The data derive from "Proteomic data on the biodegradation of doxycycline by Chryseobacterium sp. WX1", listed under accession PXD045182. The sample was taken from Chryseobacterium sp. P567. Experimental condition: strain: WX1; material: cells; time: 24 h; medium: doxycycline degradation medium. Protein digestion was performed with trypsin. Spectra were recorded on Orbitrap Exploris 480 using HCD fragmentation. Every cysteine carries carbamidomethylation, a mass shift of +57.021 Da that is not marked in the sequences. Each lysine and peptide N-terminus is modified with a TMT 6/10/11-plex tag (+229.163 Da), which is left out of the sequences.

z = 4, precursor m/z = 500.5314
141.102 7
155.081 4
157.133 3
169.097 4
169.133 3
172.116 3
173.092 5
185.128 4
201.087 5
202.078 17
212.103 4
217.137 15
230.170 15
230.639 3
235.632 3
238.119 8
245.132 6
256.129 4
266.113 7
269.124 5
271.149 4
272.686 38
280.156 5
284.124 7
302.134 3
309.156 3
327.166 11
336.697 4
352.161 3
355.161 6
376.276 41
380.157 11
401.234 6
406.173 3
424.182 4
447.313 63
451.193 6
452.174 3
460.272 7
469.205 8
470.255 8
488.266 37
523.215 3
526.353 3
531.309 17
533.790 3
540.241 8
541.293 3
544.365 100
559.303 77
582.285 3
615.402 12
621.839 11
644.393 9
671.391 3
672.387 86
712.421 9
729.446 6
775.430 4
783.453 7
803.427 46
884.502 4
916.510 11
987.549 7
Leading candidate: GNSALMIAET[-18.0106]ANAPAK
P(correct): 0.55
Other candidates: GNSALMIAE[-18.0106]TANAPAK - 0.35
Positional isomers that this scan does not fully resolve.
From protein: Large ribosomal subunit protein uL10 (rplJ, A0A411DI83) | Residues: 79-94 | Neutral mass: 1998.096 Da
Marked peaks (best match): y3 at 544.365; b5 at 672.387; b4 at 559.303; y2 at 447.313; b6 at 803.427; y1 at 376.276; y3++ at 272.686; b3 at 488.266; a4 at 531.309; tag ion at 230.170; LM-CO internal at 217.137; y4 at 615.402; b7 at 916.510; a5 at 644.393; y5-NH3 at 712.421; b3-H2O at 470.255; a3 at 460.272; AET[-18.0106]-H2O internal at 266.113; y6-NH3 at 783.453; AP-CO internal at 141.102; AET[-18.0106] internal at 284.124; b8 at 987.549; y5 at 729.446; AET[-18.0106]A internal at 355.161; LM internal at 245.132; b2 at 401.234; AE-CO internal at 173.092; AE internal at 201.087; T[-18.0106]AN internal at 269.124; AL internal at 185.128; a6 at 775.430; T[-18.0106]A internal at 155.081; AP internal at 169.097; AL-CO internal at 157.133; b4-H2O at 541.293; y3-H2O at 526.353; y9-NH3++ at 533.790